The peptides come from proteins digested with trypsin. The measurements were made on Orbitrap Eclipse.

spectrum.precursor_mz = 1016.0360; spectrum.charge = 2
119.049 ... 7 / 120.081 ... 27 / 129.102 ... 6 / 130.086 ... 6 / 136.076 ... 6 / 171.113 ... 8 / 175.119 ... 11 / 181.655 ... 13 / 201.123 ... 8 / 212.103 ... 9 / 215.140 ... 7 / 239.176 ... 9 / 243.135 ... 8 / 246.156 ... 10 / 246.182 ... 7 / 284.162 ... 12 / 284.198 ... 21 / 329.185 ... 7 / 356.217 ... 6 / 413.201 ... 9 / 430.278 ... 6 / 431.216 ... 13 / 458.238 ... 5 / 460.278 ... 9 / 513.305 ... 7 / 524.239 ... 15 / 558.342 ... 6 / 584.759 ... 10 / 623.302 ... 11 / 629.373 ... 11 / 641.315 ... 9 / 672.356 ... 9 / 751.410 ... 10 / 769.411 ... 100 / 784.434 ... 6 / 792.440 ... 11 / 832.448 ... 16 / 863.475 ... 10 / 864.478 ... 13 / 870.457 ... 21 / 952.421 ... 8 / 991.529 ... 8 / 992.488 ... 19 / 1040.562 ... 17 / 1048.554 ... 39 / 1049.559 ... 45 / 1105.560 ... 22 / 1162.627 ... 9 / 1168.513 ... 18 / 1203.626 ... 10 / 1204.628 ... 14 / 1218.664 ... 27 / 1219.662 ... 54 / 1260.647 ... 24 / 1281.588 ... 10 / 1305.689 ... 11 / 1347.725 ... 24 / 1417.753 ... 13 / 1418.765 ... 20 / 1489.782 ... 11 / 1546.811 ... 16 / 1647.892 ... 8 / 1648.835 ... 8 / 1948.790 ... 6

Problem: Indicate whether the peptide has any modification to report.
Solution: Nope.

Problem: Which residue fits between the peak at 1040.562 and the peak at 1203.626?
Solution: The observed gap, 163.064, agrees with the residue mass of tyrosine (Y), 163.063.

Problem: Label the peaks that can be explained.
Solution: [(769.41, "y7"), (1260.65, "y12"), (870.46, "y8"), (1040.56, "y10"), (524.24, "internal PPDVD"), (1204.63, "y11 13C"), (431.22, "b4"), (284.16, "b3-H2O"), (623.30, "internal PPDVDV"), (1203.63, "y11"), (460.28, "y4"), (413.20, "b4-H2O"), (672.36, "b6"), (246.18, "y2"), (136.08, "imm(Y)"), (130.09, "y1-NH3"), (129.10, "y1-H2O"), (356.22, "internal LEL")]

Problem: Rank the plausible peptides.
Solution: STLELQVGYGLTPPDVDVK
Chance of being right: 99%
Likely interfering peptide: VAIVTGAAQGIGQAYAQALAR, charge 2, m/z 1015.07; its peaks: b2 171.11, y1 175.12, y2 246.16, b3 284.20, y4 430.28, y6 629.37, y7 792.44, y8 863.48, y9 991.53, y10 1048.55, y12 1218.66, y14 1417.75